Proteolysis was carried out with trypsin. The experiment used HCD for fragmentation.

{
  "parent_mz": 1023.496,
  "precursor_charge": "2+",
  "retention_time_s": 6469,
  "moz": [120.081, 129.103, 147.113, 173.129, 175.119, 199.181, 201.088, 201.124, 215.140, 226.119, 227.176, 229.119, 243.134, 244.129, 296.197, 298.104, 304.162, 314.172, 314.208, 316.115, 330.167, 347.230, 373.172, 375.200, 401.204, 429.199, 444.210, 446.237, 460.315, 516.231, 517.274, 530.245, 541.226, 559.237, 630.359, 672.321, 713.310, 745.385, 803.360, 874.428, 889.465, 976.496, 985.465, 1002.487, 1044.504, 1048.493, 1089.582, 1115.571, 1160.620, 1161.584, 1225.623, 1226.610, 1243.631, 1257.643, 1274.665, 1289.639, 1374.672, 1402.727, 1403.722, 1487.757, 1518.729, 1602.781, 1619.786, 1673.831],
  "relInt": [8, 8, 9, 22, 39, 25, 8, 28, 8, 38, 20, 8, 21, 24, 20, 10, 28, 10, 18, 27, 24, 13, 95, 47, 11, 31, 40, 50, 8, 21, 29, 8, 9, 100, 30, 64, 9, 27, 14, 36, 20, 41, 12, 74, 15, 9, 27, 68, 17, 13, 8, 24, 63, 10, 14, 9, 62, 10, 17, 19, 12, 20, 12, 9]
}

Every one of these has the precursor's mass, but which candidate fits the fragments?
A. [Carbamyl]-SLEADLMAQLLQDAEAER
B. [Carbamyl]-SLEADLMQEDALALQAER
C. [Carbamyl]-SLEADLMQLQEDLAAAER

The answer is C. The b and y ion matches total 14 for A, 15 for B and 22 for C.

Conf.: very strong, 99%
Annotation:
m/z 175.119: y(1)
m/z 201.088: internal EA
m/z 201.124: internal DL-CO
m/z 215.140: internal LE-CO
m/z 226.119: b(2)-H2O
m/z 229.119: internal DL
m/z 243.134: internal LE
m/z 244.129: b(2)
m/z 298.104: internal EAD-H2O
m/z 304.162: y(2)
m/z 314.172: internal LEA
m/z 316.115: internal EAD
m/z 373.172: b(3)
m/z 375.200: y(3)
m/z 429.199: internal LEAD
m/z 444.210: b(4)
m/z 446.237: y(4)
m/z 517.274: y(5)
m/z 541.226: b(5)-H2O
m/z 559.237: b(5)
m/z 630.359: y(6)
m/z 672.321: b(6)
m/z 745.385: y(7)
m/z 803.360: b(7)
m/z 874.428: y(8)
m/z 985.465: y(9)-NH3
m/z 1002.487: y(9)
m/z 1044.504: b(9)
m/z 1115.571: y(10)
m/z 1225.623: y(11)-H2O
m/z 1226.610: y(11)-NH3
m/z 1243.631: y(11)
m/z 1374.672: y(12)
m/z 1487.757: y(13)
m/z 1602.781: y(14)
m/z 1673.831: y(15)